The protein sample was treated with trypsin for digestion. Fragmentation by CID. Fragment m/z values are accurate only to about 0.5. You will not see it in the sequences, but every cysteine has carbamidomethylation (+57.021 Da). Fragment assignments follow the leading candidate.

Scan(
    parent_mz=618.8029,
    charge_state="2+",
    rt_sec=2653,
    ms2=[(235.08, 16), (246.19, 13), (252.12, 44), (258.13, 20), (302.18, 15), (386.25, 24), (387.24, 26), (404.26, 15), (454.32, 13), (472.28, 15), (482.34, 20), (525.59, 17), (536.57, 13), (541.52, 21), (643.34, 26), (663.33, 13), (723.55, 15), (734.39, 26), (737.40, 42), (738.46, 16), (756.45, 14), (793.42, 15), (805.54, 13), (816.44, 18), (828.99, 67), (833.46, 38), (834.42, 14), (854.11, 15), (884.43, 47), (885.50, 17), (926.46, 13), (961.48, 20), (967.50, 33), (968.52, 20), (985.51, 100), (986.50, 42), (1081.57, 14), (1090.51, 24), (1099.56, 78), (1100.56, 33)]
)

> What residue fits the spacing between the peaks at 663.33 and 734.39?
The spacing comes out at 71.06. That corresponds to alanine (A), residue mass 71.04.

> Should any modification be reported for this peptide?
No, none.

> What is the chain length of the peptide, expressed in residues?
Residue count: 10.

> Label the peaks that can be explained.
404.26 y3 +QEK
737.40 y6 +YAV
884.43 y7 +F
985.51 y8 +T
1099.56 y9 +N
252.12 b2 +HN
663.33 b5 +TFY
734.39 b6 +A
833.46 b7 +V
961.48 b8 +Q
1090.51 b9 +E
258.13 y2-H2O
386.25 y3-H2O
387.24 y3-NH3
1081.57 y9-H2O
235.08 b2-NH3
482.34 b4-H2O
816.44 b7-NH3
472.28 a4
738.46 y6 M+1
834.42 b7 M+1
885.50 y7 M+1
986.50 y8 M+1
1100.56 y9 M+1

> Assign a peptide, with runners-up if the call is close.
HNTFYAVQEK
Reliability: confident, 99%
Lower-ranked matches: nothing close

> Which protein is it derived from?
Uncharacterized protein (B9G79_14625, A0A1Z3NBB4, Bdellovibrio bacteriovorus), residues 147 to 156.